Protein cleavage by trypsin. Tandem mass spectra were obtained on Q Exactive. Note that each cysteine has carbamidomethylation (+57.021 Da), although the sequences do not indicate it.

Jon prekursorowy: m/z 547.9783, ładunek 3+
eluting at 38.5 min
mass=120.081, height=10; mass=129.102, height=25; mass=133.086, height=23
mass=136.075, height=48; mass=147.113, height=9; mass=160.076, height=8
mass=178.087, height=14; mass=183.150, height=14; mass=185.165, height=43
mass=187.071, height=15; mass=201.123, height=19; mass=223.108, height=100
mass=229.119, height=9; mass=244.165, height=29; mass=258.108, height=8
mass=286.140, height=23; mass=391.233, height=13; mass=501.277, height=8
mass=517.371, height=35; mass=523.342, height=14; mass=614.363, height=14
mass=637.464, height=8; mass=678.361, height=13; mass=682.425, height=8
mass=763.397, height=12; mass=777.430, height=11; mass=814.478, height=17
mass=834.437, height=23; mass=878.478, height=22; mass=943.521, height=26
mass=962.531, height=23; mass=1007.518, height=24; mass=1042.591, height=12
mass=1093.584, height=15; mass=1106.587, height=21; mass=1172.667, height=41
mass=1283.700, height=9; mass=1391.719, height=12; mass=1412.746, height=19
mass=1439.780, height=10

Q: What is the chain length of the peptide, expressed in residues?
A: 15 residues.

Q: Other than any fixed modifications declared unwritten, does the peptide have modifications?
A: No, nothing to report.

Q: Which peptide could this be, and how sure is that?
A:
#1 VIQEPIKAGSLDFPK | 99%

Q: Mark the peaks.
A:
| m/z | ion |
|---|---|
| 120.08 | imm F |
| 129.10 | y1-H2O+ |
| 147.11 | y1+ |
| 185.17 | a2+ |
| 244.17 | y2+ |
| 391.23 | y3+ |
| 763.40 | y7+ |
| 834.44 | y8+ |
| 962.53 | y9+ |
| 1172.67 | y11+ |
| 1283.70 | y12-H2O+ |
| 1412.75 | y13-NH3+ |
Probably mixed in: SYGEVVETVIM(ox)KDR, 3+, precursor 547.94. Ions: y5+ 678.36, y6+ 777.43, y7+ 878.48, y8+ 1007.52, y9+ 1106.59, y12+ 1391.72